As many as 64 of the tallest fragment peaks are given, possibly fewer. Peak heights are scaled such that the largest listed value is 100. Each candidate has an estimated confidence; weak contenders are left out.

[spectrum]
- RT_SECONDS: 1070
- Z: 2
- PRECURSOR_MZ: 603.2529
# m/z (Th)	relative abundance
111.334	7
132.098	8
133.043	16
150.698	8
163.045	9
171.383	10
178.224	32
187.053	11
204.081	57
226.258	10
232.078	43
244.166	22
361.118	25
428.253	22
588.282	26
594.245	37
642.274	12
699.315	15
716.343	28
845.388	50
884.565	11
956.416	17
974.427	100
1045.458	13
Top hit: C(+57.02)AEEQC(+57.02)PSPK (confident, 99%)
PTMs: carbamidomethylation on C1 and carbamidomethylation on C6 | Elemental formula: C47H76N14O19S2 | Intensity explained: 80%
Fragment ions: a(1)+ 133.043, a(2)+ 204.081, b(2)+ 232.078, y(2)+ 244.166, b(3)+ 361.118, y(4)+ 428.253, y(5)+ 588.282, precursor-H2O++ 594.245, y(6)-NH3+ 699.315, y(6)+ 716.343, y(7)+ 845.388, y(8)-H2O+ 956.416, y(8)+ 974.427, y(9)+ 1045.458

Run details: The sample was digested using trypsin. Spectra from Orbitrap Fusion Lumos, fragmentation method HCD.